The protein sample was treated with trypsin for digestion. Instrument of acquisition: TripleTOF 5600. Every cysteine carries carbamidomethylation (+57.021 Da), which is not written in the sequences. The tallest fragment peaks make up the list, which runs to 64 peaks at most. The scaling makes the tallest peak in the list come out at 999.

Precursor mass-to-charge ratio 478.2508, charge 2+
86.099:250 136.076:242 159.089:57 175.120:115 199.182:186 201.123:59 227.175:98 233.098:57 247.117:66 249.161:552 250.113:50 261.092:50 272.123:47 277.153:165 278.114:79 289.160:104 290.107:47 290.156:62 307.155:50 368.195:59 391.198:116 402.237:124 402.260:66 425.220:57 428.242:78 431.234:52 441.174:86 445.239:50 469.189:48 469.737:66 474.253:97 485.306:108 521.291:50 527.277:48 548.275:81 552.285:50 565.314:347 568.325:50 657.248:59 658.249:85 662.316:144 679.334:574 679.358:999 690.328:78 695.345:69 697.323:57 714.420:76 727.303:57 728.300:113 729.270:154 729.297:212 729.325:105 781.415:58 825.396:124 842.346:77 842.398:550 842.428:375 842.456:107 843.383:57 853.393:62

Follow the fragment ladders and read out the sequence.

Precursor m/z 478.2508 at 2+ works out to 954.487 Da neutral mass.

From a start of water plus a proton (19.018), the y ions read from the C-terminal end:
y1 175.120: +156.102 = R
y2 289.160: +114.040 = N
y4 565.314: +276.154 = tentatively L/I + Y, order unknown
y5 679.358: +114.044 = N
y6 842.428: +163.070 = Y
Remaining mass between the last y ion and MH+: 113.07 = L/I

Start at 1.007 (a proton) and follow the b series from the N-terminus:
b2 277.153: +276.146 = tentatively L/I + Y, order unknown
b3 391.198: +114.045 = N

Combined: LYN(276.154 Da)NR. These steps give only the mass of each gap. Any L could be I.

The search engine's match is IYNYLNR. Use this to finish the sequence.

YL weighs 276.147, for the gap of 276.154.
Peptide mass: 954.492 Da (calculated).

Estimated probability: 95%
Explained peaks: L/I immonium = 86.099; Y immonium = 136.076; y1 = 175.120; a2 = 249.161; b2 = 277.153; internal YN = 278.114; y2 = 289.160; b3 = 391.198; prec-NH3++ = 469.737; y4-NH3 = 548.275; y4 = 565.314; y5-NH3 = 662.316; y5 = 679.358; y6-NH3 = 825.396; y6 = 842.428